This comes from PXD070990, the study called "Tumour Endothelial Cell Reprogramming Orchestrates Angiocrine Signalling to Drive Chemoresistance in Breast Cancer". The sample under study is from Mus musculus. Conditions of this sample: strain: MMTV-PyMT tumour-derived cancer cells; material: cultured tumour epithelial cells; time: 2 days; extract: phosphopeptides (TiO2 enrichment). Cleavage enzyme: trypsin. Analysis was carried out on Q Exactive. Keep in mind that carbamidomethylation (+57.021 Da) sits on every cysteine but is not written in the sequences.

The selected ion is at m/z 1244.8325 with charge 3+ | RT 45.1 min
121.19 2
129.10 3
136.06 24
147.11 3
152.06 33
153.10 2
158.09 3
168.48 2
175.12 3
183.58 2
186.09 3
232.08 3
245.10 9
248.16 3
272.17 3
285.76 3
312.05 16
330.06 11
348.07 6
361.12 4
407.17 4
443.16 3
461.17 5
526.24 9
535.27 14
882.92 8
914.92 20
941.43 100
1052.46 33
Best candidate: GQNGEDLS(ph)TGGAS(ph)PSAEGEPM(ox)SESLVQPGHDSEATK
Probability: 20%
Lower-ranked matches: GQNGEDLSTGGAS(ph)PS(ph)AEGEPM(ox)SESLVQPGHDSEATK (confidence 20%); GQNGEDLST(ph)GGAS(ph)PSAEGEPM(ox)SESLVQPGHDSEATK (confidence 10%); GQNGEDLS(ph)TGGASPS(ph)AEGEPM(ox)SESLVQPGHDSEATK (confidence 5%)
Precursor neutral mass: 3731.476 Da
Peak annotations for the first candidate:
y1 +K	147.11
y2 +T	248.16
y5 +SEA	535.27
y9	941.43
y17++	914.92
b2 +GQ	186.09
y1-H2O	129.10
y10-NH3	1052.46
y10-H2O++	526.24
y17-CH4SO++	882.92
a2	158.09
internal PM(ox)	245.10
internal PGHD	407.17